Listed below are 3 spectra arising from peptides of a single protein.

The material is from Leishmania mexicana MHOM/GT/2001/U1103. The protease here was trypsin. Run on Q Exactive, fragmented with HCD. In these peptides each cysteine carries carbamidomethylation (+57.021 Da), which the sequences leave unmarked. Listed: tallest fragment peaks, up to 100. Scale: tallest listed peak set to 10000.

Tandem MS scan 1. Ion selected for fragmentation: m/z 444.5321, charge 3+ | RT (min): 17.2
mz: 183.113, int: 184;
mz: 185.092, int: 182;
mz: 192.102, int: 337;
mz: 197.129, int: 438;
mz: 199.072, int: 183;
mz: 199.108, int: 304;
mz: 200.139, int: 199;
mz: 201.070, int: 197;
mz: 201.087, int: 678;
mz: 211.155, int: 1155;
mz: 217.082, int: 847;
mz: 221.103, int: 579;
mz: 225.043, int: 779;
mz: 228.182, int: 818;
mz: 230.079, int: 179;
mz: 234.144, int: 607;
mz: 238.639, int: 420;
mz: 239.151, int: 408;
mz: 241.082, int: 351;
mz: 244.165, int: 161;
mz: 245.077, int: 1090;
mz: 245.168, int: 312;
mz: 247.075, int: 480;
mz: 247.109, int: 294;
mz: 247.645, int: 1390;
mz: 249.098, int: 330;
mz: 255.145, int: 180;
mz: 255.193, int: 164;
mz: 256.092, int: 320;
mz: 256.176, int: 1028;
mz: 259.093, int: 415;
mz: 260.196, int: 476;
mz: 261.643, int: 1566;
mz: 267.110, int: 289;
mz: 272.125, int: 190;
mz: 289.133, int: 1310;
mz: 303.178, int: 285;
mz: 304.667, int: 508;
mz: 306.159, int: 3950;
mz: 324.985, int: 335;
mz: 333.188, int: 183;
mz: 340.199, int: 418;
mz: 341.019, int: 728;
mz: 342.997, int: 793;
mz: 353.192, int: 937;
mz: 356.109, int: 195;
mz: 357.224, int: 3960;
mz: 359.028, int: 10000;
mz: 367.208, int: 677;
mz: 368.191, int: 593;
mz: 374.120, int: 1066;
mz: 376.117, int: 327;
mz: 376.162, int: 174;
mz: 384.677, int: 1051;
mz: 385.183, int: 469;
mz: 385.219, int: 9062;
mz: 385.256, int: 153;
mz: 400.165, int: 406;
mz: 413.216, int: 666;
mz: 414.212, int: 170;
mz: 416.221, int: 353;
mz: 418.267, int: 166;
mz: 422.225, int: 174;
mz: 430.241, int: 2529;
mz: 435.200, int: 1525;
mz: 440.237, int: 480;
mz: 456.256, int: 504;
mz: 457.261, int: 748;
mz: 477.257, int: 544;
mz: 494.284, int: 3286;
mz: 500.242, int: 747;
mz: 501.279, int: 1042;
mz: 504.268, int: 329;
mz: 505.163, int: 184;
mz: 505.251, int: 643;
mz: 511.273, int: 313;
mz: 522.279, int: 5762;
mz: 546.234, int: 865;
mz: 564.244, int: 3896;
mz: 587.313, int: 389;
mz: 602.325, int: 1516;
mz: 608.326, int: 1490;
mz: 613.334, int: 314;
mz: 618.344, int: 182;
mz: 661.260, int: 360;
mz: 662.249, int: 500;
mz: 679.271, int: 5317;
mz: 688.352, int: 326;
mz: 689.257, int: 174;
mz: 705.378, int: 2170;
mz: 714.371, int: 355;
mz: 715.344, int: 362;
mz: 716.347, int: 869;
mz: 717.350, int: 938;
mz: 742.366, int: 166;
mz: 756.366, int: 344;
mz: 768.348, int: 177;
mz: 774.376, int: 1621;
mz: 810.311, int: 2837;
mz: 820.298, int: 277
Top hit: RVEHMDEEMR
Estimated probability: 99%
Alternative assignments: n/a
Ions assigned:
* 385.219 = b3+
* 522.279 = b4+
* 679.271 = y5+
* 357.224 = a3+
* 306.159 = y2+
* 564.244 = y4+
* 494.284 = a4+
* 810.311 = y6+
* 261.643 = b4++
* 435.200 = y3+
* 289.133 = y2-NH3+
* 245.077 = internal-DE
* 374.120 = internal-DEE
* 384.677 = b6++
* 256.176 = b2+
* 546.234 = y4-H2O+
* 217.082 = internal-DE-CO
* 228.182 = a2+
* 367.208 = b3-H2O+
* 505.251 = b4-NH3+
* 368.191 = b3-NH3+
* 662.249 = y5-NH3+
* 247.075 = internal-MD
* 259.093 = internal-EE
* 239.151 = b2-NH3+
* 661.260 = y5-H2O+
* 241.082 = internal-EE-H2O
* 249.098 = internal-EH-H2O
* 504.268 = b4-H2O+
* 376.117 = internal-MDE
* 267.110 = internal-EH
* 356.109 = internal-DEE-H2O
* 505.163 = internal-MDEE
* 768.348 = b6+
* 376.162 = b6-NH3++

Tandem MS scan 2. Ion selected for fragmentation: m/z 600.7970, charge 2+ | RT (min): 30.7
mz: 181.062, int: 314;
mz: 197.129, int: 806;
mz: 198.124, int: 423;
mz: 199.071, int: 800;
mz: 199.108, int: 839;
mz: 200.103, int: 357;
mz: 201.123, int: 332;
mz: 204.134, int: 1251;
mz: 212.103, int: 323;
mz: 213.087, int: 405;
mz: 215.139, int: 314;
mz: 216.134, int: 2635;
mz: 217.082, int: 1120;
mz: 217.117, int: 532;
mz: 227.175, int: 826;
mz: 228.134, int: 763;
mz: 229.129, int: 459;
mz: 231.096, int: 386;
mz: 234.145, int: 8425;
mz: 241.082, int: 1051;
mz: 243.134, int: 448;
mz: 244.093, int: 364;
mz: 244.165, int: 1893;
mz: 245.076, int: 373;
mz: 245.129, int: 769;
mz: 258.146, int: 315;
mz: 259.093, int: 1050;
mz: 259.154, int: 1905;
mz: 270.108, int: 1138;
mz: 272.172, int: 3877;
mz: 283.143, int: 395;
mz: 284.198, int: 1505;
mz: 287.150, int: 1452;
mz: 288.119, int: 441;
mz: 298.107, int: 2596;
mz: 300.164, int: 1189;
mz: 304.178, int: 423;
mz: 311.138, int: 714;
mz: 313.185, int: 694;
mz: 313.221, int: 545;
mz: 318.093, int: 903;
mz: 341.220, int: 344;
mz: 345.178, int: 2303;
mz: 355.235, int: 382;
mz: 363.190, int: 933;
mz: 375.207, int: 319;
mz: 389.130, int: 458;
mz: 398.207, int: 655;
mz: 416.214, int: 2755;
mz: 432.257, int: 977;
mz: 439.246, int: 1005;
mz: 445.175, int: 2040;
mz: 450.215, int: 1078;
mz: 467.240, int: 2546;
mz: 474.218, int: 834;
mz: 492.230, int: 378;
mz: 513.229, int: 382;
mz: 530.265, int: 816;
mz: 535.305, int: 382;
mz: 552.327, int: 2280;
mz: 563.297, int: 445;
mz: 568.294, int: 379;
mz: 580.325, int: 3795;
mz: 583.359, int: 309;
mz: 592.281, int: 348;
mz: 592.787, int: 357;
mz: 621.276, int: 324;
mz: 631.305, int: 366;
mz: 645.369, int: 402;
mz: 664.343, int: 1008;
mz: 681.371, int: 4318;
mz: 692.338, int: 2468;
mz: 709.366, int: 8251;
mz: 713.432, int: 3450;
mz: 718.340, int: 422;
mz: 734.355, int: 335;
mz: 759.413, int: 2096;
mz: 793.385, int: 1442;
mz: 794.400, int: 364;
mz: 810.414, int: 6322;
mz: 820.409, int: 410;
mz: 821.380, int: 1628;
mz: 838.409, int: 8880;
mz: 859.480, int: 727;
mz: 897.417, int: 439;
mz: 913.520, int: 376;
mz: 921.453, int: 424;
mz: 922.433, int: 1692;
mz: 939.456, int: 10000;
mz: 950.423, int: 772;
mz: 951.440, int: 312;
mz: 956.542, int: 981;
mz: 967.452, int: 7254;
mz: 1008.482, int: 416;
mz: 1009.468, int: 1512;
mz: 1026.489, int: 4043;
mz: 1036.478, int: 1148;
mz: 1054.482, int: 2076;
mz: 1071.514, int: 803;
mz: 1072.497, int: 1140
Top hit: RFYLEEESK
Estimated probability: 99%
Alternative assignments: n/a
Ions assigned:
* 939.456 = a7+
* 838.409 = b6+
* 234.145 = y2+
* 709.366 = b5+
* 967.452 = b7+
* 810.414 = a6+
* 681.371 = a5+
* 1026.489 = y8-H2O+
* 580.325 = b4+
* 216.134 = y2-H2O+
* 467.240 = b3+
* 692.338 = b5-NH3+
* 345.178 = y3-H2O+
* 552.327 = a4+
* 1054.482 = b8+
* 821.380 = b6-NH3+
* 287.150 = b2-NH3+
* 1036.478 = b8-H2O+
* 217.082 = internal-ES
* 450.215 = b3-NH3+
* 241.082 = internal-EE-H2O
* 259.093 = internal-EE
* 439.246 = a3+
* 363.190 = y3+
* 474.218 = y4-H2O+
* 199.071 = internal-ES-H2O
* 950.423 = b7-NH3+
* 311.138 = y5++
* 217.117 = y2-NH3+
* 243.134 = internal-LE
* 563.297 = b4-NH3+
* 897.417 = y7+
* 304.178 = b2+
* 820.409 = b6-H2O+
* 231.096 = internal-EE-CO
* 492.230 = y4+
* 592.787 = precursor-NH3++ isotope
* 592.281 = precursor-NH3++
* 734.355 = y6+
* 621.276 = y5+
* 215.139 = internal-LE-CO

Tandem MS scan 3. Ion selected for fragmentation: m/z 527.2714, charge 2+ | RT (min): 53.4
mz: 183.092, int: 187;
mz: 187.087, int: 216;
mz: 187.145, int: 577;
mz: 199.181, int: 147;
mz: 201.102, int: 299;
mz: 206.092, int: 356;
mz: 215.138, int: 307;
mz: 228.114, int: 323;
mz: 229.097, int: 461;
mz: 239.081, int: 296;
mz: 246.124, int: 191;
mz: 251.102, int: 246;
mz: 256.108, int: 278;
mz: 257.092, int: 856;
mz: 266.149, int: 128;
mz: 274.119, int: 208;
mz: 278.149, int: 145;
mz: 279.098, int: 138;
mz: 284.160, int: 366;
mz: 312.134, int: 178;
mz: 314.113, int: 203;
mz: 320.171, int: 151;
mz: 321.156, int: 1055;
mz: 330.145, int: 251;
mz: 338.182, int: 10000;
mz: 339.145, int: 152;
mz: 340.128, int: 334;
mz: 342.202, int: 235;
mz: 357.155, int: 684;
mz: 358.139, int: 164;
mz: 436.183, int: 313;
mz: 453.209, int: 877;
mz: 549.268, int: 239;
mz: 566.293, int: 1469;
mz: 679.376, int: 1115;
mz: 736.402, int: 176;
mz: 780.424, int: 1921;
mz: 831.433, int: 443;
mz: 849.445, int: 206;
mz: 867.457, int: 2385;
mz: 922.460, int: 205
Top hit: WSTILDYR
Estimated probability: 99%
Alternative assignments: n/a
Ions assigned:
* 338.182 = y2+
* 867.457 = y7+
* 780.424 = y6+
* 566.293 = y4+
* 679.376 = y5+
* 321.156 = y2-NH3+
* 453.209 = y3+
* 357.155 = b3-H2O+
* 187.145 = internal-TI-CO
* 436.183 = y3-NH3+
* 215.138 = internal-TI
* 256.108 = b2-H2O+
* 251.102 = internal-DY-CO
* 549.268 = y4-NH3+
* 342.202 = internal-ILD
* 274.119 = b2+
* 849.445 = y7-H2O+
* 246.124 = a2+
* 320.171 = y2-H2O+
* 279.098 = internal-DY

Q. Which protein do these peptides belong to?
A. Paraflagellar rod protein-like protein (LMXM_27_1850, E9AZ87).

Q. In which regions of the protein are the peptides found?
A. RFYLEEESK (13-21), RVEHMDEEMR (448-457), WSTILDYR (538-545).

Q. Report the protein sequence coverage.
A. They cover 27 of 780 residues (3%).